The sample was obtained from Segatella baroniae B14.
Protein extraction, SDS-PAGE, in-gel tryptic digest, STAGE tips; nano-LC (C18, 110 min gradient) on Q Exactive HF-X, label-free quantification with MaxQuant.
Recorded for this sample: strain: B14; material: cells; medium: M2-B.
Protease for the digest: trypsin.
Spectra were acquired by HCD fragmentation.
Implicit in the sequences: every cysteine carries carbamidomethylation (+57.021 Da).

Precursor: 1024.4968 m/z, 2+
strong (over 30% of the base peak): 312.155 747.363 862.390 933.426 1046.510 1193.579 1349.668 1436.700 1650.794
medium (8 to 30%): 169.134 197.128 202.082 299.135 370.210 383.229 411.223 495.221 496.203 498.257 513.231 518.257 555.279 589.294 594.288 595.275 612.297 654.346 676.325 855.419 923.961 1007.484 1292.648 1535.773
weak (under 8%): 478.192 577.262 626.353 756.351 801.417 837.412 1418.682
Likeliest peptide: SNPVDVSGVFLADASANDAAK
Match confidence: 99%
Alternatives: none found
Intensity explained: 92%; Organism: Segatella baroniae; Residues the ladder does not order: S1-N2, N17-K21
Fragment annotation: PV-28 internal (169.134), PV internal (197.128), b2 (202.082), b3 (299.135), PVD internal (312.155), PVDV internal (411.223), b5-18 (495.221), b5-17 (496.203), PVDVS internal (498.257), b5 (513.231), y5 (518.257), PVDVSG internal (555.279), y6 (589.294), b6-18 (594.288), b6-17 (595.275), b6 (612.297), y7 (676.325), y8 (747.363), b8 (756.351), b9-18 (837.412), b9 (855.419), y9 (862.390), y19^2 (923.961), y10 (933.426), y11 (1046.510), y12 (1193.579), y13 (1292.648), y14 (1349.668), y15-18 (1418.682), y15 (1436.700), y16 (1535.773), y17 (1650.794)